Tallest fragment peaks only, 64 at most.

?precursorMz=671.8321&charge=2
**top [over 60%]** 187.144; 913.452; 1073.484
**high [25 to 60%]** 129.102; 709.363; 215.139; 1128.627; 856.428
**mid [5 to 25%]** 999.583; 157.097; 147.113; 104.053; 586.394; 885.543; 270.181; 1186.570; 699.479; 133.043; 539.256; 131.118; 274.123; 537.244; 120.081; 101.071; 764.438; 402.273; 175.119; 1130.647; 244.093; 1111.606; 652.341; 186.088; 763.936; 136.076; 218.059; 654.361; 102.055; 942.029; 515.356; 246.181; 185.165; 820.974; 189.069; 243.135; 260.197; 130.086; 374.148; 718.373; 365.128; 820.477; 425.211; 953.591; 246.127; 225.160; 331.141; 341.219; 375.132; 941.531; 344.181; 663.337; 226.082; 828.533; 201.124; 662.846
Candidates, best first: {"GVIC(cam)GFGLNSYR": 0.99}
PTMs: carbamidomethylation on C4
Mass error: -0.2 ppm
Observed mass: 1341.650 Da
Stretches of unproven order: G1-V2, S10-Y11
Peak identities: imm F at 120.081; a(2) at 129.102; imm C(cam) at 133.043; imm Y at 136.076; b(2) at 157.097; y(1) at 175.119; internal C(cam)G at 218.059; internal IC(cam)-CO at 246.127; b(3) at 270.181; internal IC(cam) at 274.123; internal IC(cam)G at 331.141; internal C(cam)GF at 365.128; y(3) at 425.211; y(9)²⁺ at 537.244; y(4) at 539.256; y(5) at 652.341; y(6) at 709.363; y(7) at 856.428; y(8) at 913.452; y(9) at 1073.484; y(10) at 1186.570
Probable co-eluting peptide: TLENGEIALGVVK, charge 2, m/z 671.88; its peaks: y(1) at 147.113; b(2) at 215.139; y(2) at 246.181; b(3) at 344.181; y(4) at 402.273; y(5) at 515.356; y(6) at 586.394; y(7) at 699.479; y(9) at 885.543; y(10) at 999.583; y(11) at 1128.627

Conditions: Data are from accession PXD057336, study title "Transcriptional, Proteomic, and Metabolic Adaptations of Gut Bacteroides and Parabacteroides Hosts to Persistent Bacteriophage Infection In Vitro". Cleavage enzyme: trypsin. Data were collected with HCD fragmentation on Orbitrap Exploris 480.